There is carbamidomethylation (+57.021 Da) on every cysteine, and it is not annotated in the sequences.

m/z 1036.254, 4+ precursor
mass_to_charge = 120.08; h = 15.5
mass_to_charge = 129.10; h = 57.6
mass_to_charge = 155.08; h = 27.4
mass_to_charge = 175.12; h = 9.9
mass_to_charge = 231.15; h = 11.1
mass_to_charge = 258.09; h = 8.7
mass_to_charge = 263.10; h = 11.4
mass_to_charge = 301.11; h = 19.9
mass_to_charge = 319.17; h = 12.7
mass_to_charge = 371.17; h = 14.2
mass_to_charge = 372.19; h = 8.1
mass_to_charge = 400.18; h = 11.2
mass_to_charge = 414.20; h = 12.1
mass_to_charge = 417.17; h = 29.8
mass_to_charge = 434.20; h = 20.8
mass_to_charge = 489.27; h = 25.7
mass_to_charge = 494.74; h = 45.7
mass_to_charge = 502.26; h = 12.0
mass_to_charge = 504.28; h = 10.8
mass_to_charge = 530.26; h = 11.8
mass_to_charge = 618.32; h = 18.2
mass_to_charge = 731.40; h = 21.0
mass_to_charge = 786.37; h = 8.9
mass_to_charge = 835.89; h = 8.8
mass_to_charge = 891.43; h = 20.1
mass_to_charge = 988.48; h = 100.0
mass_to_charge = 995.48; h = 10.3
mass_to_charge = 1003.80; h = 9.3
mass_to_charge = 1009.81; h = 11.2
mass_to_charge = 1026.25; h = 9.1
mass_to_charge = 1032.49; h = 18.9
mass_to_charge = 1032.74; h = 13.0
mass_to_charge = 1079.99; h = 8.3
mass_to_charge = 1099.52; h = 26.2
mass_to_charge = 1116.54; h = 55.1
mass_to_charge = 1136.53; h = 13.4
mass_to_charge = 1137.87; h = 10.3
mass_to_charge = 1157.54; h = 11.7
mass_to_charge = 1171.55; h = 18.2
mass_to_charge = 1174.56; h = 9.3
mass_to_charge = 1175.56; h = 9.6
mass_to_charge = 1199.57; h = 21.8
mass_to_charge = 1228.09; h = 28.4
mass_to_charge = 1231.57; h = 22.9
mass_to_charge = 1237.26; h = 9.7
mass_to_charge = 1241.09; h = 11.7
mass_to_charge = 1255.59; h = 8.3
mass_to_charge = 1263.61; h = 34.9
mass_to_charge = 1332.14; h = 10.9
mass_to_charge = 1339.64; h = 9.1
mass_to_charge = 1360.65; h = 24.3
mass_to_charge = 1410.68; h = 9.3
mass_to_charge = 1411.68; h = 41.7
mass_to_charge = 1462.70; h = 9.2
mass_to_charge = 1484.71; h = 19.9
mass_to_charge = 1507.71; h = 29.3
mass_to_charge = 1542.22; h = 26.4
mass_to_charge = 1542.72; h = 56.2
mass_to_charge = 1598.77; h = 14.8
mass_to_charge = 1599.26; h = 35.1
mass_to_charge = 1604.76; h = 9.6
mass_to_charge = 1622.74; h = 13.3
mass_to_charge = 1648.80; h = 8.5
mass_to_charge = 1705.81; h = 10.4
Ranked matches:
1. [Carbamyl]-KFDLGQDVIDFTGHALALYRTDDYLDQPCLETVNR: almost certain
PTMs: carbamylation on the N-terminus
Chemical formula: C182H277N49O60S
Theoretical neutral mass: 4140.9851 Da
Share of listed intensity explained: 70%
Bond coverage: 21 of 34
Source protein: Rab GDP dissociation inhibitor alpha (GDI1, P31150)
Species: Homo sapiens
Residues the ladder does not order: K1-F2, L4-Q6, D7-V8, F11-T12, A17-D22, Y24-L25, T32-N34
Fragment assignments: {"y1": 175.12, "y4": 489.27, "y5": 618.32, "y6": 731.40, "y7": 891.43, "y8": 988.48, "y8^2": 494.74, "y9": 1116.54, "y10": 1231.57, "y12": 1507.71, "y13": 1622.74, "y19^2": 1171.55, "y20^2": 1228.09, "y21^2": 1263.61, "y22^2": 1332.14, "y23^2": 1360.65, "y25^2": 1484.71, "y26^2": 1542.22, "y27^2": 1598.77, "y29^2": 1705.81, "b2": 319.17, "b3": 434.20, "b10": 1174.56, "b30^3": 1175.56, "y9-17": 1099.52, "b3-17": 417.17, "b4-17": 530.26, "b10-17": 1157.54, "b15-17^2": 835.89, "internal-PC": 258.09, "internal-FD": 263.10, "internal-GQD": 301.11, "internal-PCL": 371.17, "internal-GQDV": 400.18, "internal-DLGQ": 414.20, "F immonium": 120.08, "y26^2 iso1": 1542.72, "y27^2 iso1": 1599.26}

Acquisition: Organism: Homo sapiens. The peptides result from digestion with trypsin. Spectra were acquired by HCD fragmentation.